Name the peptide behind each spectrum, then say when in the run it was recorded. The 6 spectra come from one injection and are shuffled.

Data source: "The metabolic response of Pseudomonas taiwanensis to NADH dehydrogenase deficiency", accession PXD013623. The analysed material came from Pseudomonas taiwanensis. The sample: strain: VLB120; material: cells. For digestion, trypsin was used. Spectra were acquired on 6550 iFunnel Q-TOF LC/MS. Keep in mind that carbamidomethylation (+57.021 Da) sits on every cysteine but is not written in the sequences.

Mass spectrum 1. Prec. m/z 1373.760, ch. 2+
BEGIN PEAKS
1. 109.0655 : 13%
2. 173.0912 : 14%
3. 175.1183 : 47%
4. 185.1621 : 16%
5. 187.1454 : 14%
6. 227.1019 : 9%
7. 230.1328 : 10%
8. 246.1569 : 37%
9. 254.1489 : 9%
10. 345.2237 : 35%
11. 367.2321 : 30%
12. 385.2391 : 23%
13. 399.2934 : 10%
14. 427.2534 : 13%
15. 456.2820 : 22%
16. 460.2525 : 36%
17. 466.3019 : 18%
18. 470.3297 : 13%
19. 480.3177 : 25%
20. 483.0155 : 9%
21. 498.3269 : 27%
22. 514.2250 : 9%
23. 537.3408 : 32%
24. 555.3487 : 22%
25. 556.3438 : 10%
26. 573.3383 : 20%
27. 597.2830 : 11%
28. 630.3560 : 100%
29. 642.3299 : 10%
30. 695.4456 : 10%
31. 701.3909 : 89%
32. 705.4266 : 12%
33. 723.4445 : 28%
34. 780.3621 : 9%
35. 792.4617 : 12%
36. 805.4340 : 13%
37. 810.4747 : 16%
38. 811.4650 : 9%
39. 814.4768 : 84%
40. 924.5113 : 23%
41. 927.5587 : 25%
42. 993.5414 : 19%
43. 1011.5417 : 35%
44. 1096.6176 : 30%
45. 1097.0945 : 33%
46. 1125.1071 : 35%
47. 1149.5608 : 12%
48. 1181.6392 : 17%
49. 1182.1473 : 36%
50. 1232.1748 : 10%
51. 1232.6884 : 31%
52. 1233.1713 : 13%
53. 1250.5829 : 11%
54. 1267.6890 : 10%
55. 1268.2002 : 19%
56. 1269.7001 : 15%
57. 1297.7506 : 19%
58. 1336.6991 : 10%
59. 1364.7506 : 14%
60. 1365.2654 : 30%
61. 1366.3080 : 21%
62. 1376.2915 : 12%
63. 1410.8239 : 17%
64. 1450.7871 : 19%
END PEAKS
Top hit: IVATLGPASNSPEVIEQLILAGLDVAR, 0.99
Marked peaks: y1 175.1183, y2 246.1569, y3 345.2237, y4 460.2525, y5 573.3383, y6 630.3560, y7 701.3909, y8 814.4768, y9 927.5587, y12 1297.7506, y13 1410.8239, y22++ 1125.1071, y23++ 1181.6392, y24++ 1232.1748, y25++ 1267.6890, b4 385.2391, b5 498.3269, b6 555.3487, b8 723.4445, b9 810.4747, b10 924.5113, b11 1011.5417, b14 1336.6991, y15-NH3++ 811.4650, b4-H2O 367.2321, b5-H2O 480.3177, b6-H2O 537.3408, b8-H2O 705.4266, b9-H2O 792.4617, b11-H2O 993.5414, a2 185.1621, a5 470.3297, a8 695.4456, parent-H2O++ 1364.7506, parent-NH3++ 1365.2654, int. AT 173.0912, int. PE 227.1019, y23++ iso1 1182.1473, y25++ iso1 1268.2002
Recorded at 107.5 min

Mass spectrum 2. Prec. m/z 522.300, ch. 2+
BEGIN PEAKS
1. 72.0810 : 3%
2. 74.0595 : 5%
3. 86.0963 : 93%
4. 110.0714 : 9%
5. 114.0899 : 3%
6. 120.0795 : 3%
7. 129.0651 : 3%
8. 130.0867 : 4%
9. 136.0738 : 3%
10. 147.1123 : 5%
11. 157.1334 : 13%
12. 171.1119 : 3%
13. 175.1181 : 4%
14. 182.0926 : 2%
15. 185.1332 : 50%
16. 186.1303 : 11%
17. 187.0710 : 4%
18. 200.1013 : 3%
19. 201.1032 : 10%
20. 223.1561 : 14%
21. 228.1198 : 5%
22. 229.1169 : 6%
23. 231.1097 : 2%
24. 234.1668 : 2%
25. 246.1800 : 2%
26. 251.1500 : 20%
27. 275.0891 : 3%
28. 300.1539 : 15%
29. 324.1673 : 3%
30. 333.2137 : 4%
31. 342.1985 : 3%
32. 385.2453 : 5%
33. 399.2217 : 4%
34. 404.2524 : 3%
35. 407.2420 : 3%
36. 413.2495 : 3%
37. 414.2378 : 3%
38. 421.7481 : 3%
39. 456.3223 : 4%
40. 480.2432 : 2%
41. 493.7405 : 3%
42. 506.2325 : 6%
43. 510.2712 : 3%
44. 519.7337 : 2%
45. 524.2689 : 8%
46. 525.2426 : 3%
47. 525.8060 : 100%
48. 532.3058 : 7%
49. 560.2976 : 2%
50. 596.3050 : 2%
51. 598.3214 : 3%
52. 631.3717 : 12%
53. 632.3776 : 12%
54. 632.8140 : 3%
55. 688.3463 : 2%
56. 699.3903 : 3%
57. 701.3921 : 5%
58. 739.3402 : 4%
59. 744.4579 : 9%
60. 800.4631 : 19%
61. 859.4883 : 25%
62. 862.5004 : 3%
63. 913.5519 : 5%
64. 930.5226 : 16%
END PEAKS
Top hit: IADLVQASVK, 0.90
Marked peaks: y1 147.1123, y2 246.1800, y3 333.2137, y4 404.2524, y5 532.3058, y6 631.3717, y7 744.4579, y8 859.4883, y9 930.5226, b3 300.1539, y1-NH3 130.0867, a2 157.1334, int. ADLV 399.2217, immonium V 72.0810, immonium L/I 86.0963
Recorded at 19.6 min

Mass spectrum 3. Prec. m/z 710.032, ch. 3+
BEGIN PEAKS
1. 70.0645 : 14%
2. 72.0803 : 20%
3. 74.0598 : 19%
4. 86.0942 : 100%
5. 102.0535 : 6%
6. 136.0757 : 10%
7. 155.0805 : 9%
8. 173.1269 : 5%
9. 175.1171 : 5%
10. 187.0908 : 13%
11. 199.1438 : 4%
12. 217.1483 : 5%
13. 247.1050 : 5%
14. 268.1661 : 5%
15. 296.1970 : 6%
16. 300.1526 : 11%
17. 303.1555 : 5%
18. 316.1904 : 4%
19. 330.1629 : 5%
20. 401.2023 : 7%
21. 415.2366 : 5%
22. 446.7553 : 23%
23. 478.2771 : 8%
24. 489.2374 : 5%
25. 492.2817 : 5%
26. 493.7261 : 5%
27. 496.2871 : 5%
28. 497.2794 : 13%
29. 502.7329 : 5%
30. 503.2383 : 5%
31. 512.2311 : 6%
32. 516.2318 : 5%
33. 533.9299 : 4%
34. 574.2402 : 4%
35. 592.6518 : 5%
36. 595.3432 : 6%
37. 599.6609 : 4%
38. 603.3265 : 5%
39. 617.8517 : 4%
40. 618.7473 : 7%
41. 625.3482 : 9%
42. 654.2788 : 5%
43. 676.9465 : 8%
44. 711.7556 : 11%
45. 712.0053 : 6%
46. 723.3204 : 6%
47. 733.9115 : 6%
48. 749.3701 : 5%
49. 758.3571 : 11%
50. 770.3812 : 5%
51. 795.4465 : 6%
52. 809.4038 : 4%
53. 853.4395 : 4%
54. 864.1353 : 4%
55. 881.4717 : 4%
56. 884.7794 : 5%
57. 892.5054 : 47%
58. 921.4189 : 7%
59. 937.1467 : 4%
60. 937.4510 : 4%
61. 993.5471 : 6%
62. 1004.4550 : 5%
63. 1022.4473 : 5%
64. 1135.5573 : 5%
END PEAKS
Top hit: ADITDELYTLTPGLFGFVR, 0.99
Marked peaks: y1 175.1171, y4 478.2771, y5 625.3482, y7 795.4465, y8 892.5054, y8++ 446.7553, y9 993.5471, y9++ 497.2794, b3 300.1526, b4 401.2023, b5 516.2318, b7 758.3571, b8 921.4189, b9 1022.4473, b10 1135.5573, y11-H2O++ 595.3432, y13-NH3++ 733.9115, b9-H2O 1004.4550, int. PG 155.0805, int. PGL 268.1661, int. DIT 330.1629, int. PGLF 415.2366, immonium P 70.0645, immonium V 72.0803, immonium T 74.0598, immonium L/I 86.0942, immonium E 102.0535, immonium Y 136.0757
Recorded at 90.3 min

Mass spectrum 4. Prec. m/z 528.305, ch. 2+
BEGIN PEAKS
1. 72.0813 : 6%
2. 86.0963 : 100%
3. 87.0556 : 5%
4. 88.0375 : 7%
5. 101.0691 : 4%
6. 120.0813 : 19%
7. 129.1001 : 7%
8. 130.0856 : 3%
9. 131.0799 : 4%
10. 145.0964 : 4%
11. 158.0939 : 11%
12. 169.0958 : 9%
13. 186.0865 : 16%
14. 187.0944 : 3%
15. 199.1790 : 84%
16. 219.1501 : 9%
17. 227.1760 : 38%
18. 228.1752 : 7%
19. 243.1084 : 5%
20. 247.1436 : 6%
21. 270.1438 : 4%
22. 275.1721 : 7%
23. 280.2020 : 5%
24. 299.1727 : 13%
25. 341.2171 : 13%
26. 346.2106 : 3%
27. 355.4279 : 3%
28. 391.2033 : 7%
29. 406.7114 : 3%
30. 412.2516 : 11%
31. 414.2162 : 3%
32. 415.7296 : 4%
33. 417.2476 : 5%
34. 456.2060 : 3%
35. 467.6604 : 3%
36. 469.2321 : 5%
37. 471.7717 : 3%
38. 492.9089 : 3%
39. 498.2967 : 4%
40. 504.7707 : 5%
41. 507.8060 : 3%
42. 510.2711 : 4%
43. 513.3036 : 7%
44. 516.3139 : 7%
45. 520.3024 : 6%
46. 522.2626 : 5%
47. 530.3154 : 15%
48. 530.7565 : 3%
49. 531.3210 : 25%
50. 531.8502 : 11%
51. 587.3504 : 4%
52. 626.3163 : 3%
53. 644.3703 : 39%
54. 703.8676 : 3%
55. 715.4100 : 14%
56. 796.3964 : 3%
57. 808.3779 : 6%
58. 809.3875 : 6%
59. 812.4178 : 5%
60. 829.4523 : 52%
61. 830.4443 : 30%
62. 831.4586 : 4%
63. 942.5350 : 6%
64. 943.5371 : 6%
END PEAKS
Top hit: LLNAGAVAAAGK, 0.90
Marked peaks: y3 275.1721, y4 346.2106, y5 417.2476, y6 516.3139, y7 587.3504, y8 644.3703, y9 715.4100, y10 829.4523, y11 942.5350, y11++ 471.7717, b2 227.1760, b3 341.2171, b4 412.2516, y1-NH3 130.0856, y10-NH3 812.4178, y10-NH3++ 406.7114, a2 199.1790, int. NA-CO 158.0939, int. NA 186.0865, int. NAG 243.1084, int. LNA 299.1727, immonium V 72.0813, immonium L/I 86.0963, immonium N 87.0556, y11 iso1 943.5371
Recorded at 14.9 min

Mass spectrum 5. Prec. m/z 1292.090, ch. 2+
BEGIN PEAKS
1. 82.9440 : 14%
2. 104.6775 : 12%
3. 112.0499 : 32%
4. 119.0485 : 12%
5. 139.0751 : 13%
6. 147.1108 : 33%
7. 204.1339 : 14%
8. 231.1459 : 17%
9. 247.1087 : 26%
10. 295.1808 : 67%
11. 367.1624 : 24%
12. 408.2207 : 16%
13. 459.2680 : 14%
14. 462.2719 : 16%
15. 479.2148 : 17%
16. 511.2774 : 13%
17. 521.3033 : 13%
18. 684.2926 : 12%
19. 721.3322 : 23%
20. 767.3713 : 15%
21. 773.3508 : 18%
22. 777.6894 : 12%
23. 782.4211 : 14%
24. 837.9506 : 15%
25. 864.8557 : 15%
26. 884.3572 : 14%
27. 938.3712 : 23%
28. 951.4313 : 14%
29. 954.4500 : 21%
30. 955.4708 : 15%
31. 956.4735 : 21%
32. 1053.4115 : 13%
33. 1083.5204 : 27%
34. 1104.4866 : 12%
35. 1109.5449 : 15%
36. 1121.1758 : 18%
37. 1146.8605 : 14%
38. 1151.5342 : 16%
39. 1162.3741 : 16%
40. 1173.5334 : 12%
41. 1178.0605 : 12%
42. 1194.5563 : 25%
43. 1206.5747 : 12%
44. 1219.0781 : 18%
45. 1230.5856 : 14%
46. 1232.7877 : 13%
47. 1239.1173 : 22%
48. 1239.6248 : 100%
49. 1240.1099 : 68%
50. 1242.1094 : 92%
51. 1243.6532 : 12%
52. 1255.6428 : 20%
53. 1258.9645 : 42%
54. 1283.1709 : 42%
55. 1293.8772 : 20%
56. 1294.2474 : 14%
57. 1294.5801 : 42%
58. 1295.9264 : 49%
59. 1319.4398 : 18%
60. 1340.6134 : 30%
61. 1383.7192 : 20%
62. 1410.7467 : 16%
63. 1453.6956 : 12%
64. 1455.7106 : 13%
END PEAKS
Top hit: YTVDEIFDFLEQEGDNFLNFK, 0.99
Marked peaks: y1 147.1108, y3 408.2207, y4 521.3033, y6 782.4211, y8 954.4500, y9 1083.5204, y11 1340.6134, y12 1453.6956, b4 479.2148, b6 721.3322, y10-NH3 1194.5563, y19-NH3++ 1151.5342, b2-H2O 247.1087
Recorded at 112.1 min

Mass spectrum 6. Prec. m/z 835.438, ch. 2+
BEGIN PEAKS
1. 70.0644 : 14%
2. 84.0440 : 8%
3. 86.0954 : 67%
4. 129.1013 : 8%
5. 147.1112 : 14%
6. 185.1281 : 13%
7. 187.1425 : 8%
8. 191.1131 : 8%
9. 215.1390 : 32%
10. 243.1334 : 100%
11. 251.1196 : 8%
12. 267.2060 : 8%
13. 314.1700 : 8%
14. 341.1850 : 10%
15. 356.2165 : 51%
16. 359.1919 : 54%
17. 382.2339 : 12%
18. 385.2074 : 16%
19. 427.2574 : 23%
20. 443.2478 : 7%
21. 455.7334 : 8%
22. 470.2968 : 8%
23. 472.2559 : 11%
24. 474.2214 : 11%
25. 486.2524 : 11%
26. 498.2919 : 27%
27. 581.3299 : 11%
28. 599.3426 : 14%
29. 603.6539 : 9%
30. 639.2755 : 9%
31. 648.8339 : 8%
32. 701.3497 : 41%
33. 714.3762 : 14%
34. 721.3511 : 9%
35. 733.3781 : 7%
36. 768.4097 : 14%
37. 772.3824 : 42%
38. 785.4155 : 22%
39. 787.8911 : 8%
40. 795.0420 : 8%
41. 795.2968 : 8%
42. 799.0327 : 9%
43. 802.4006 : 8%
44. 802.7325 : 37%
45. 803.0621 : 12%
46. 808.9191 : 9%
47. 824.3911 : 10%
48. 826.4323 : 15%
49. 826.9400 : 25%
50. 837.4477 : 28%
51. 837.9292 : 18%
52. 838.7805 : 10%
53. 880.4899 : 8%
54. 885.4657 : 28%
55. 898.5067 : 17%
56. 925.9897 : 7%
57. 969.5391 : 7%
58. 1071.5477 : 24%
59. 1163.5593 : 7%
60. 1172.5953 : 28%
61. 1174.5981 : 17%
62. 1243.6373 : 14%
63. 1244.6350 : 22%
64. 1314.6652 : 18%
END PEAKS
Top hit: LEIAATWLAGGLDPDK, 0.99
Marked peaks: y1 147.1112, y3 359.1919, y4 474.2214, y7 701.3497, y8 772.3824, y9 885.4657, y10 1071.5477, y11 1172.5953, y12 1243.6373, y13 1314.6652, y14++ 714.3762, b2 243.1334, b3 356.2165, b4 427.2574, b5 498.2919, b6 599.3426, b7 785.4155, b8 898.5067, b9 969.5391, y1-H2O 129.1013, y3-H2O 341.1850, y13-H2O++ 648.8339, b6-H2O 581.3299, b8-H2O 880.4899, a2 215.1390, a5 470.2968, parent-H2O++ 826.4323, parent-NH3++ 826.9400, int. IA 185.1281, int. EIA 314.1700, int. EIAA 385.2074, int. ATWL 472.2559, immonium P 70.0644, immonium E-H2O 84.0440, immonium L/I 86.0954
Recorded at 63.1 min